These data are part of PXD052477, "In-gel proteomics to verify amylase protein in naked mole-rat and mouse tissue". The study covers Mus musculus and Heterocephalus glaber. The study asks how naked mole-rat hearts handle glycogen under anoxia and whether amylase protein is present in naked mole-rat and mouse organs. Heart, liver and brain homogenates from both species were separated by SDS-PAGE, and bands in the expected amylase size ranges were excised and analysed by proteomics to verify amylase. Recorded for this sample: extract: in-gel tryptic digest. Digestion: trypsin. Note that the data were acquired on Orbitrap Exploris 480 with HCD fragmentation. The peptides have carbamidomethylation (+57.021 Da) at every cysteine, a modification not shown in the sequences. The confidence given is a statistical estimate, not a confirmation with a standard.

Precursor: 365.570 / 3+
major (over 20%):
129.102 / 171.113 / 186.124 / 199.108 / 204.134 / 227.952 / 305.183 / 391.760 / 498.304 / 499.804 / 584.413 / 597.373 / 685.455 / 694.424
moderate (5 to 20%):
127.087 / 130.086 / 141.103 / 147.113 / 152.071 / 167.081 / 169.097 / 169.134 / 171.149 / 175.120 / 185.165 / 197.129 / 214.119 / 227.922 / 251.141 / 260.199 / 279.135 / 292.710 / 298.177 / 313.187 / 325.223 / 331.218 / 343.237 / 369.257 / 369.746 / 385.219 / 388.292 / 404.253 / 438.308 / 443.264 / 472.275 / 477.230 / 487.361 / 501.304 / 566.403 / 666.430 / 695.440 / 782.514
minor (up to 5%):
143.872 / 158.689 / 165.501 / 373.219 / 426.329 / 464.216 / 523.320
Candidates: {"NVVPTPVKIK": 0.99}
Share of listed intensity explained: 43%
Bonds covered: 8 of 9
From protein: Hydroxymethylglutaryl-CoA lyase, mitochondrial (Hmgcl, G5BHY0)
Protein positions: 49-58
Species: Heterocephalus glaber
Stretches of unproven order: N1-V2
Peak annotations: {"y1": 147.11, "y2": 260.20, "y3": 388.29, "y4": 487.36, "y5": 584.41, "y5(2+)": 292.71, "y6": 685.46, "y6(2+)": 343.24, "y7": 782.51, "y7(2+)": 391.76, "b2": 214.12, "b3": 313.19, "y1-H2O": 129.10, "y1-NH3": 130.09, "a2": 186.12, "internal-VPT": 298.18, "internal-PVK": 325.22, "internal-PVKI": 438.31, "internal-PTPVK": 523.32}
Probably mixed in: VIRLDPVTGK [z=3] - y2 204.13, y3 305.18, y4 404.25, y5 501.30, b5 597.37, b6 694.42